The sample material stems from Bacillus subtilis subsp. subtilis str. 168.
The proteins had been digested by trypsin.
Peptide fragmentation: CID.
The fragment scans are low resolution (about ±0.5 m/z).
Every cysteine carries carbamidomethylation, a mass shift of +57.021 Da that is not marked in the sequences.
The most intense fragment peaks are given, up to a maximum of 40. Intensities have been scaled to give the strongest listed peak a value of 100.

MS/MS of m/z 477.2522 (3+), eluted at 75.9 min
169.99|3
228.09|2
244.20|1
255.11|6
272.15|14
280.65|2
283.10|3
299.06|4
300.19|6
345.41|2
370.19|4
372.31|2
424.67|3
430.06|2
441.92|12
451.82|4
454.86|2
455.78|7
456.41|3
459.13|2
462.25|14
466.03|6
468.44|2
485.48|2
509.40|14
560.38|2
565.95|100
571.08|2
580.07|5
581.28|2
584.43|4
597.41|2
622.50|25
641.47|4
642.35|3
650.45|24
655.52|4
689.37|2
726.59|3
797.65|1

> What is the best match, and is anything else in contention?
WILDNVEGAREK
Assignment confidence: 99%

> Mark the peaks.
[(560.38, "y5"), (280.65, "y5++"), (689.37, "y6"), (451.82, "y8++"), (509.40, "y9++"), (565.95, "y10++"), (622.50, "y11++"), (300.19, "b2"), (272.15, "a2")]